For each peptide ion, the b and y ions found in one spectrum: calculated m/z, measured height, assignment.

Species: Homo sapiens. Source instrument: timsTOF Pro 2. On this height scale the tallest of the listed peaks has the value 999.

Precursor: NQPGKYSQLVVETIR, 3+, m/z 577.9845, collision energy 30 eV
243.109 528 b2
389.251 666 y3
518.293 792 y4
558.296 689 b10 2+
617.362 919 y5
668.385 586 y11 2+
696.896 827 y12 2+
716.430 689 y6
745.422 999 y13 2+
829.514 758 y7
957.573 678 y8
1044.605 333 y9
1207.668 448 y10

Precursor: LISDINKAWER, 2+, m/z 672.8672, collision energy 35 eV
227.175 689 b2
314.207 591 b3
429.234 563 b4
490.241 957 y3
542.318 169 b5
561.278 394 y4
656.361 295 b6
689.373 999 y5
803.416 492 y6
916.500 183 y7
1031.527 169 y8
1118.559 703 y9
1170.615 310 b10
1231.643 310 y10

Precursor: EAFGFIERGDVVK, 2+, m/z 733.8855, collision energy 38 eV
201.087 999 b2
246.181 606 y2
345.250 720 y3
405.177 606 b4
517.298 180 y5
552.245 590 b5
802.442 393 y7
915.526 180 y8
1062.594 491 y9
1119.616 672 y10
1122.521 164 b10
1221.590 344 b11
1320.658 360 b12